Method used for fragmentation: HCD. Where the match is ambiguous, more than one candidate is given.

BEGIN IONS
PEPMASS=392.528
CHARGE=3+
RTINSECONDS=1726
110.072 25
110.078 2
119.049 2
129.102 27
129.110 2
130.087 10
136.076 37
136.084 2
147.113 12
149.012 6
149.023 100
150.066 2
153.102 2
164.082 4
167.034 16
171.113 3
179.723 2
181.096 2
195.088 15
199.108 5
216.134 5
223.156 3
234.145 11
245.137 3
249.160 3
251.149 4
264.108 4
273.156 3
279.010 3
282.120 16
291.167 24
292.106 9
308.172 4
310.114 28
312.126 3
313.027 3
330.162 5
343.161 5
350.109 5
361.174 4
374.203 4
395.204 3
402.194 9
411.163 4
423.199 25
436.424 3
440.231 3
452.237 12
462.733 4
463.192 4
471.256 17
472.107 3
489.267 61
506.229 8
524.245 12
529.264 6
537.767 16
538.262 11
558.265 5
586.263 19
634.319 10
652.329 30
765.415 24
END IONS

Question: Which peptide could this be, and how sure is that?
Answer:
  TN(deam)GHLYPTGSK - 99%

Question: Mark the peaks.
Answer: y1 at 147.113, y2 at 234.145, y3 at 291.167, y5 at 489.267, y5²⁺ at 245.137, y6 at 652.329, y7 at 765.415, y10²⁺ at 537.767, b4 at 411.163, b5 at 524.245, y1-H2O at 129.102, y1-NH3 at 130.087, y2-H2O at 216.134, y3-H2O at 273.156, y4-H2O at 374.203, y5-H2O at 471.256, y6-H2O at 634.319, PT-CO internal at 171.113, PT-H2O internal at 181.096, GH internal at 195.088, PT internal at 199.108, HL-CO internal at 223.156, HL internal at 251.149, GHL internal at 308.172, N(deam)GH internal at 310.114, PTGS internal at 343.161, N(deam)GHL internal at 423.199, immonium H at 110.072, immonium Y at 136.076

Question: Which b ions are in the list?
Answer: b4 and b5.

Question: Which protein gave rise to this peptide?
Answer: V-set and immunoglobulin domain-containing protein 2 (VSIG2, Q96IQ7), residues 78 to 88.

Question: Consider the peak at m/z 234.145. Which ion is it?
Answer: The identity of the m/z 234.145 peak is y2: the last 2 residues (SK), charge 1+.